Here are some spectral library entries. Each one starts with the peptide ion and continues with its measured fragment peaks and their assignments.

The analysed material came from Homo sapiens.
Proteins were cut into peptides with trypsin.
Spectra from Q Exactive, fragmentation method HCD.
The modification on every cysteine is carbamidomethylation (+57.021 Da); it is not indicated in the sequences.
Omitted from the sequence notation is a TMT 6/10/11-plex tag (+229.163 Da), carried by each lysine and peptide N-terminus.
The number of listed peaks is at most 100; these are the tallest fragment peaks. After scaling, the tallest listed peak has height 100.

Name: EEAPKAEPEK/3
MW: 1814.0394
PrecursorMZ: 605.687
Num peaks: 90
156.122 1
158.092 1
173.149 2
175.119 4
176.159 2
186.153 2
188.159 5
230.170 45 tag ion
230.181 2
246.156 1
248.181 15
273.212 2
289.207 1
301.243 1
315.259 8
317.202 4
331.217 2 a1
343.254 6
357.745 2
359.213 5 b1
376.275 12 y1
430.284 2
446.244 1
447.313 2
448.253 1
459.278 1
459.313 4
472.316 3
473.327 1
488.254 9 b2
504.332 1
507.306 2 b5 2+
513.756 2
530.334 2
542.824 2 b6 2+
556.281 6
558.345 3
559.293 7 b3
564.352 1
564.839 2
565.290 2
573.309 8
573.349 100
573.397 1
573.773 4
574.304 10
591.367 2
593.346 1
593.850 2
597.833 1
598.340 1 b7-H2O 2+
602.370 14 y3
607.344 7 b7 2+
628.883 4 y7 2+
659.393 2
664.405 4 y8 2+
665.861 5
673.372 4
690.886 1
716.417 2
720.402 1
723.376 4
749.380 1
751.895 1
770.424 1
774.416 1
788.432 1
793.447 5
802.452 4 y5
803.445 3
828.444 1
828.956 4
829.458 9
829.965 14
838.948 1
916.533 5
987.568 7
988.569 9
991.574 9
1000.983 1
1052.555 2
1055.573 1
1057.550 3
1101.646 1
1502.801 3
1504.808 2
1506.813 2
1539.279 1
1665.876 1
1681.925 1
Confidence: almost certain, 99%

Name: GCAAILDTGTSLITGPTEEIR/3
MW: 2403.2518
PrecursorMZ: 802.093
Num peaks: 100
120.081 2
158.092 3 y1-NH3
159.076 5 internal TG
171.076 8 internal TS-H2O
173.128 3 internal SL-CO
175.119 16 y1
189.087 3 internal TS
190.053 3
199.071 3 internal DT-H2O
199.181 4 internal IL-CO
201.123 3 internal SL
210.087 6
215.139 5 internal IT
217.082 5 internal DT
227.175 2 internal IL
228.098 3
229.118 7 internal LD
230.170 7 tag ion
238.118 3 internal TGP-H2O
242.113 6
248.181 2
256.093 4
256.129 2 internal TGP
271.176 2 y2-NH3
284.160 2
288.203 20 y2
295.152 5
311.135 5
312.155 7 internal LDT-H2O
328.150 2 internal PTE
329.146 3
330.166 3 internal LDT
339.130 3
339.166 2
341.182 2
342.202 6 internal ILD
351.694 14
357.140 3
362.101 5
367.161 3
369.177 3
372.698 3 y6 2+
376.276 3
408.151 2
408.236 11
417.245 8 y3
419.227 3 a2
426.162 3
447.222 7 b2
457.193 5 internal PTEE
465.751 3
473.328 4
490.265 4 a3
507.267 5
516.273 10
518.259 18 b3
534.344 3
535.778 13
546.287 2 y4
561.302 8 a4
577.298 4
586.303 2
588.294 4
589.296 86 b4
597.251 2
598.799 4
611.808 5
615.823 2
620.813 6
629.818 5
647.337 3 y5
674.385 8 a5
701.377 5
702.381 100 b5
727.359 2 y6-NH3
744.389 25 y6
784.383 6 y7-NH3
787.471 2 a6
814.460 4
815.464 40 b6
858.430 5
884.447 3 y8-H2O
885.429 3 y8-NH3
902.458 67 y8
929.486 3
930.492 47 b7
1015.542 39 y9
1029.613 4
1031.539 9 b8
1088.561 8 b9
1128.625 11 y10
1171.599 3 b10-H2O
1189.610 3 b10
1215.660 10 y11
1240.616 3
1258.629 12 b11-H2O
1276.641 3 b11
1316.705 3 y12
1371.707 2 b12-H2O
1373.728 3 y13
Confidence: almost certain, 99%

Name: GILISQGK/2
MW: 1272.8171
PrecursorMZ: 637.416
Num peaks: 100
120.081 36
136.076 8
143.117 3
155.081 8
158.092 4
159.092 3
169.133 3
173.149 4
175.119 11
175.156 5
176.160 6
184.097 6
186.153 4
188.159 10
197.129 3
212.103 3
221.103 3
229.167 3
230.170 100 tag ion
247.129 3
248.181 70
249.098 4
251.150 4
267.108 3
287.192 8 b1
288.203 3
315.259 3
336.761 4
343.255 3
345.224 5
349.243 8
350.759 3
358.229 3
361.171 3
365.192 3
365.239 5
367.228 8
372.280 8 a2
376.276 30 y1
377.238 16
390.244 4
398.214 4
398.759 4
400.275 11 b2
402.253 4
404.242 4
407.301 4
430.286 5
433.296 12 y2
448.290 3
463.309 8
464.324 6
473.328 4
475.343 3
476.306 8
476.802 9
480.263 5
487.271 3
513.360 16 b3
518.297 15
539.339 6
543.371 5
547.340 3
549.331 3
553.837 6
561.356 5 y3
562.352 4
562.854 6
572.358 5
573.308 6
574.301 8
574.841 3
576.392 3
577.354 5
598.449 3 a4
611.347 7
617.867 5
626.448 7 b4
631.360 13 y4-NH3
644.423 5
648.389 12 y4
669.347 4
673.362 4
690.435 3
691.419 3
697.410 8
729.375 3
744.445 9 y5-NH3
761.475 7 y5
798.457 11
815.482 7
874.556 7 y6
897.524 7
902.468 8
1072.557 3
1099.616 3
1115.704 5
1116.704 7
1117.619 22
1119.712 9
Confidence: almost certain, 99%